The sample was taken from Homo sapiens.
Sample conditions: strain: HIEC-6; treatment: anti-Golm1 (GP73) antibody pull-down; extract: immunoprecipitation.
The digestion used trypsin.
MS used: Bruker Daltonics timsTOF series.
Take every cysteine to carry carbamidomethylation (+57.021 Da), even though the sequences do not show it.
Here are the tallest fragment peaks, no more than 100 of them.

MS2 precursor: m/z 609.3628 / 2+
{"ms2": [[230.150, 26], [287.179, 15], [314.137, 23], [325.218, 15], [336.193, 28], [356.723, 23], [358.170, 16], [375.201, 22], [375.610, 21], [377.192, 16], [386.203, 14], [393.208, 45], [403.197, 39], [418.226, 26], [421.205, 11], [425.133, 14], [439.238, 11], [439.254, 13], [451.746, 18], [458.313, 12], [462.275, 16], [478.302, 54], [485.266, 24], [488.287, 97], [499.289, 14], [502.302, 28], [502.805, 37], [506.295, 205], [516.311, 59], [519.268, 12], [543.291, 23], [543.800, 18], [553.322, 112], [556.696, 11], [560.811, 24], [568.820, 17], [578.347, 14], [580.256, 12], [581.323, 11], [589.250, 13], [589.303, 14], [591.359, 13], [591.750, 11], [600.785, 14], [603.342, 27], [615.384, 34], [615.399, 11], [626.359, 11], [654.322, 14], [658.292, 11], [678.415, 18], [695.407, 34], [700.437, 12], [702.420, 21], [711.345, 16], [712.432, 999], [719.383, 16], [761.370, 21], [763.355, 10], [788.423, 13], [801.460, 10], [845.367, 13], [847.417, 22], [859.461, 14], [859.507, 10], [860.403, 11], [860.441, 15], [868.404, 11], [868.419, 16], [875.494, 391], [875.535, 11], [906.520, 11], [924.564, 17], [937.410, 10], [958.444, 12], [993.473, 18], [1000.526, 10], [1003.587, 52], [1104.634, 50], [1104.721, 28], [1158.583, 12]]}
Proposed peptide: ITKYPVLVER
Assignment confidence: 99%
PTMs: none | Formula: C57H96N14O15 | Calculated mass: 1216.7180 Da | Precursor error: -5.7 ppm | Explained intensity: 67% | Bond coverage: 6 of 9 | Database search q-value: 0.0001 | Precursor neutral mass: 1216.711 Da
Explained peaks: [(230.150, "int. TK"), (356.723, "y(6)++"), (375.201, "int. TKY-H2O"), (386.203, "y(3)-NH3+"), (393.208, "int. TKY"), (478.302, "a(4)+"), (488.287, "b(4)-H2O+"), (499.289, "y(4)-NH3+"), (502.302, "y(8)++"), (506.295, "b(4)+"), (516.311, "y(4)+"), (603.342, "b(5)+"), (615.384, "y(5)+"), (695.407, "y(6)-NH3+"), (702.420, "b(6)+"), (712.432, "y(6)+"), (875.494, "y(7)+"), (1003.587, "y(8)+"), (1104.634, "y(9)+")]